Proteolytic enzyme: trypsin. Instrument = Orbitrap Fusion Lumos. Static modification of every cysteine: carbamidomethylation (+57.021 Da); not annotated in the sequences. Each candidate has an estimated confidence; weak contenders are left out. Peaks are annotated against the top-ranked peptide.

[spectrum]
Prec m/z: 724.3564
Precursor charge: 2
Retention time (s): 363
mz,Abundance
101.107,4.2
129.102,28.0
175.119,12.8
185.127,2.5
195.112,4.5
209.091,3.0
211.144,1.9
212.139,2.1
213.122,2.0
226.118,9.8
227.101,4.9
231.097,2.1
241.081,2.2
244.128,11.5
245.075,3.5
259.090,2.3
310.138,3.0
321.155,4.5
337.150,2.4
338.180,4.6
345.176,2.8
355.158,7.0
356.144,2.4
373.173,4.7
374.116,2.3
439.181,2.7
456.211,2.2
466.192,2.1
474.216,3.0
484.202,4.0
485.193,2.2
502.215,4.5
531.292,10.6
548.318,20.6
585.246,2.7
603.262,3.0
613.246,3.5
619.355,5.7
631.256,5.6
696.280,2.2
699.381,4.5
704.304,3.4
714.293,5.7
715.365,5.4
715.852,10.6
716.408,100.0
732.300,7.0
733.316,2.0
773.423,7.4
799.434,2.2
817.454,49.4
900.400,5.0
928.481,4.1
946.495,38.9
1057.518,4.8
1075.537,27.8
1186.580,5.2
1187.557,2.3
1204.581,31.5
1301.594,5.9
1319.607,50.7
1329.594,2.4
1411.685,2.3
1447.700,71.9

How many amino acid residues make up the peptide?
Peptide length = 12 residues.

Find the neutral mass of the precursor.
Evaluating 2 × (m/z − 1.00728) gives 1446.698 Da.

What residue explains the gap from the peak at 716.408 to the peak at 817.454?
Peak-to-peak difference 101.046; matches threonine (T), residue mass 101.048.

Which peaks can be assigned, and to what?
175.119 y(1), 338.180 y(2), 548.318 y(4), 619.355 y(5), 716.408 y(6), 817.454 y(7), 946.495 y(8), 1075.537 y(9), 1204.581 y(10), 1319.607 y(11), 244.128 b(2), 373.173 b(3), 502.215 b(4), 631.256 b(5), 732.300 b(6), 900.400 b(8), 321.155 y(2)-NH3, 531.292 y(4)-NH3, 699.381 y(6)-NH3, 928.481 y(8)-H2O, 1057.518 y(9)-H2O, 1186.580 y(10)-H2O, 1187.557 y(10)-NH3, 1301.594 y(11)-H2O, 226.118 b(2)-H2O, 227.101 b(2)-NH3, 355.158 b(3)-H2O, 356.144 b(3)-NH3, 484.202 b(4)-H2O, 613.246 b(5)-H2O, 714.293 b(6)-H2O, 101.107 a(1), 345.176 a(3), 474.216 a(4), 603.262 a(5), 704.304 a(6), 1447.700 prec, 211.144 int. PI, 231.097 int. ET, 241.081 int. EE-H2O, 245.075 int. DE, 259.090 int. EE, 374.116 int. DEE

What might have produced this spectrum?
KDEEETPAPIYR (confidence 99%)

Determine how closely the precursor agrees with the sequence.
Error -0.6 ppm vs. calculated m/z 724.3568.